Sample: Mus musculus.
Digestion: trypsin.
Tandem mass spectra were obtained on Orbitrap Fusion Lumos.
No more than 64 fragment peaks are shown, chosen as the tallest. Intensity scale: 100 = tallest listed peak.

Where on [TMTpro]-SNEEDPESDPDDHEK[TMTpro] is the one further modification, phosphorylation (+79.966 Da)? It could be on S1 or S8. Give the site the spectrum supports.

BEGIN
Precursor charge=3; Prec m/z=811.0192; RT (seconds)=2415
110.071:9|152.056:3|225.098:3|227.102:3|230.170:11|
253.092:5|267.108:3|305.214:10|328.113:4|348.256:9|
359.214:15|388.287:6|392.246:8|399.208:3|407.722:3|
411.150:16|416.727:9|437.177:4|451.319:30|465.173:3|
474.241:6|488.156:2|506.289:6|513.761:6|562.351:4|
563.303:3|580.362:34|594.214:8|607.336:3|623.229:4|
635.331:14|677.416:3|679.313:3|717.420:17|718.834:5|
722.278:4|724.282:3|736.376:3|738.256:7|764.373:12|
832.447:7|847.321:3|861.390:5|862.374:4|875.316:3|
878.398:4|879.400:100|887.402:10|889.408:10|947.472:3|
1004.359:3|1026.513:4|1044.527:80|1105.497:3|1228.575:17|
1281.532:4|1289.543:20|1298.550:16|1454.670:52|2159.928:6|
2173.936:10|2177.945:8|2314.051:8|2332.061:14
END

The modification is placed on S8, which gives [TMTpro]-SNEEDPES[Phospho]DPDDHEK[TMTpro]. Modification at S8 explains b3 at 635.331, b4 at 764.373 and b5 at 879.400; modification at S1 does not.

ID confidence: 99%
Labelled peaks: immonium H = 110.071; int(DH-CO) = 225.098; int(PE) = 227.102; int(DH) = 253.092; int(HE) = 267.108; cleaved tag = 305.214; int(DPD) = 328.113; y3++ = 359.214; b1 = 392.246; y4-H2O++ = 407.722; y4++ = 416.727; y1 = 451.319; int(PDDH) = 465.173; y5++ = 474.241; b2 = 506.289; y6-H2O++ = 513.761; y2-H2O = 562.351; y2 = 580.362; int(PDDHE) = 594.214; a3 = 607.336; b3 = 635.331; y9-H3PO4++ = 679.313; y3 = 717.420; a4 = 736.376; b4 = 764.373; y4 = 832.447; b5-H2O = 861.390; b5-NH3 = 862.374; b5 = 879.400; y5 = 947.472; y6-H2O = 1026.513; y6 = 1044.527; b7 = 1105.497; y8-H3PO4 = 1228.575; b9-H3PO4 = 1289.543; y10-H3PO4 = 1454.670